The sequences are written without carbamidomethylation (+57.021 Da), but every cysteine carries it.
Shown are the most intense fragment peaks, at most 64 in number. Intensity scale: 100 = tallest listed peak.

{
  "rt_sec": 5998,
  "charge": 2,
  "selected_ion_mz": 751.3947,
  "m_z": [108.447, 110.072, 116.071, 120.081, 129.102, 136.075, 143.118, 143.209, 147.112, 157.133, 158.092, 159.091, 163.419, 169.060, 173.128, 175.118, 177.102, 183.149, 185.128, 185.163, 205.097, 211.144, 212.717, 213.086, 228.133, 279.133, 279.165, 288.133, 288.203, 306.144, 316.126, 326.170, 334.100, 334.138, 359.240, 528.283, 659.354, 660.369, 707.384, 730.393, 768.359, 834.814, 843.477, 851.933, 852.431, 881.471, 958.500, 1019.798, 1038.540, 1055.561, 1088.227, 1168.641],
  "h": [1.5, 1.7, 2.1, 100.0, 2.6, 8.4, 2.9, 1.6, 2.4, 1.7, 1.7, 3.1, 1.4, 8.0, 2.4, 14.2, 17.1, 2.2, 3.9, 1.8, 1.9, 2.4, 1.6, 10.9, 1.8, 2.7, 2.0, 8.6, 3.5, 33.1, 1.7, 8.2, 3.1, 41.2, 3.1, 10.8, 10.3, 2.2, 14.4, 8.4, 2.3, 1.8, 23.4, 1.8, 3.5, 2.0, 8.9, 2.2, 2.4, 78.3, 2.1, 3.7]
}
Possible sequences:
* (+42.01)-SGFLPDLANWALR, 0.99
Modified residues: acetylation on the N-terminus
Formula: C70H104N18O19
Theoretical neutral mass: 1500.7725 Da
Intensity explained: 83%
Backbone bonds with an ion: 9 of 12
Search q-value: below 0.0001
Source protein: RING-type E3 ubiquitin transferase (hUfd2, B7FZ62)
Fragment ions:
y1 175.118
y2 288.203
y3 359.240
y5 659.354
y6 730.393
y7 843.477
y8 958.500
y9 1055.561
y9^2 528.283
y10 1168.641
b3 334.138
y1-NH3 158.092
y9-NH3 1038.540
b2-H2O 169.060
b3-H2O 316.126
a3 306.144
internal-LA-CO 157.133
internal-GF-CO 177.102
internal-LP-CO 183.149
internal-LA 185.128
internal-GF 205.097
internal-LP 211.144
internal-PD 213.086
internal-LPD 326.170
immonium F 120.081
immonium W 159.091

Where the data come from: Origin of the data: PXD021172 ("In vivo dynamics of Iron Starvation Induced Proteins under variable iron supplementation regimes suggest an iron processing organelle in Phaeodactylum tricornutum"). Species sampled: Phaeodactylum tricornutum. Conditions of this sample: material: cells. Proteolysis was carried out with trypsin. Instrument: Q Exactive Plus.